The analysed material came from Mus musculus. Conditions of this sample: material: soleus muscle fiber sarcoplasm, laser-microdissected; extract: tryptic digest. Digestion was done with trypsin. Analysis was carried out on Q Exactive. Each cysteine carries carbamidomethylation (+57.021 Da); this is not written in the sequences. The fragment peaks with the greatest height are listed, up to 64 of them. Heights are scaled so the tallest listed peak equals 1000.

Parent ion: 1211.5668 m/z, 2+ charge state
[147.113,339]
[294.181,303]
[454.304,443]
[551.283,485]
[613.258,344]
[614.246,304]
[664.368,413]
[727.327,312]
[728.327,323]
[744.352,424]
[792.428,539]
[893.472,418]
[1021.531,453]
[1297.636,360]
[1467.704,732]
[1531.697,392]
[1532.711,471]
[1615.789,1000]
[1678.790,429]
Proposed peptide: IEGGSSNVFSM[Oxidation]FEQTQIQEFK, probability 99%
Elemental formula: C106H160N26O37S | Precursor mass error: +1.3 ppm | Bond coverage: 10 of 20 | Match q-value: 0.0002
Assignments:
1467.70,y12-CH4SO
792.43,y6
551.28,y4
1532.71,y12 isotope
1021.53,y8
1678.79,y13
744.35,b8
893.47,y7
664.37,y5
1531.70,y12
1297.64,y10
147.11,y1
727.33,b8-NH3
294.18,y2